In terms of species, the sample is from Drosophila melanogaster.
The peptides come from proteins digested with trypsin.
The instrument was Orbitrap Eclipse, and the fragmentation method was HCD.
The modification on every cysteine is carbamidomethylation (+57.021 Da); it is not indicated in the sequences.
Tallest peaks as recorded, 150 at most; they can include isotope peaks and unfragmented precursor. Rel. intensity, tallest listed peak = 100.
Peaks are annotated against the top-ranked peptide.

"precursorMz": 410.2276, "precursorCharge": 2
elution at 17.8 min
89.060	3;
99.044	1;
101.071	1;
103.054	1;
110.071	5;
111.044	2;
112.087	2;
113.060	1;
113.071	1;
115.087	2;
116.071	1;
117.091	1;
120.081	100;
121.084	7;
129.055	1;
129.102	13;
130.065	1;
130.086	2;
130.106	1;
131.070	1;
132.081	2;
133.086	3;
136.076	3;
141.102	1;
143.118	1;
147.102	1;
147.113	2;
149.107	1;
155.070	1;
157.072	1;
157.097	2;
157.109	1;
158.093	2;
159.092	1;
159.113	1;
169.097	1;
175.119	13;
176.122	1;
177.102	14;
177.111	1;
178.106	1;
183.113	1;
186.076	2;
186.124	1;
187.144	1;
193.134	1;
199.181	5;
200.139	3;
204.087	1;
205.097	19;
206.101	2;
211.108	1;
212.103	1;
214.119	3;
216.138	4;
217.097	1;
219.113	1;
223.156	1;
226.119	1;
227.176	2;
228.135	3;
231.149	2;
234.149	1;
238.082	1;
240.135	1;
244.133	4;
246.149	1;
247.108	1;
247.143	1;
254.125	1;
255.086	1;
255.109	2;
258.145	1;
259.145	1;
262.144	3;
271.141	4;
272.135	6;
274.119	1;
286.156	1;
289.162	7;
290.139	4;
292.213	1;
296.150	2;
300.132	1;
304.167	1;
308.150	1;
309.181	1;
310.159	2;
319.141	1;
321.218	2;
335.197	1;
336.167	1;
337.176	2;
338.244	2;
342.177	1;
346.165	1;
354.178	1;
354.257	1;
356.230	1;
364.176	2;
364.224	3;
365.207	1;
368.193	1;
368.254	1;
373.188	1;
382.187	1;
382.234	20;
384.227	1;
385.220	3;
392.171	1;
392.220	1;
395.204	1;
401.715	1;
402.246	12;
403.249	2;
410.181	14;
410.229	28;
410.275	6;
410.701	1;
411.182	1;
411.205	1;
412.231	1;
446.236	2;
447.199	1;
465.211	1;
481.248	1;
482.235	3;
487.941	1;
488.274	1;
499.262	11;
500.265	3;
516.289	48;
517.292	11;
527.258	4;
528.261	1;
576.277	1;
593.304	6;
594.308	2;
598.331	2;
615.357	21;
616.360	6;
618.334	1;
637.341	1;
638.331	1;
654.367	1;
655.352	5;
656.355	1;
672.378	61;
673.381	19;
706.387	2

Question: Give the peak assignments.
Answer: 175.119 y1 +R | 289.162 y2 +N | 402.246 y3 +L | 516.289 y4 +N | 615.357 y5 +V | 672.378 y6 +G | 205.097 b2 +FG | 304.167 b3 +V | 157.109 y1-H2O | 158.093 y1-NH3 | 272.135 y2-NH3 | 385.220 y3-NH3 | 499.262 y4-NH3 | 598.331 y5-NH3 | 655.352 y6-NH3 | 286.156 b3-H2O | 177.102 a2 | 401.715 precursor-NH3^2 | 410.229 precursor^2 | 129.102 internal GV-CO | 157.097 internal GV | 186.124 internal VN-CO | 200.139 internal NL-CO | 214.119 internal VN | 228.135 internal NL | 271.141 internal GVN | 342.177 internal NLN | 384.227 internal GVNL | 112.087 R-NH3 immonium | 120.081 F immonium | 121.084 F immonium isotope | 130.106 internal GV-CO isotope | 176.122 y1 isotope | 178.106 a2 isotope | 206.101 b2 isotope | 403.249 y3 isotope | 500.265 y4-NH3 isotope | 517.292 y4 isotope | 616.360 y5 isotope | 656.355 y6-NH3 isotope | 673.381 y6 isotope

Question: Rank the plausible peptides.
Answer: FGVNLNR
Estimated confidence: high, 99%

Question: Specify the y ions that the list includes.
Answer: y1, y2, y3, y4, y5 and y6.

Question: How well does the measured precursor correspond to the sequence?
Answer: Compared with the calculated m/z (410.2272), the error amounts to +0.9 ppm.

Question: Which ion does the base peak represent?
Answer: Peak m/z 120.081 -> F immonium: the immonium ion of phenylalanine.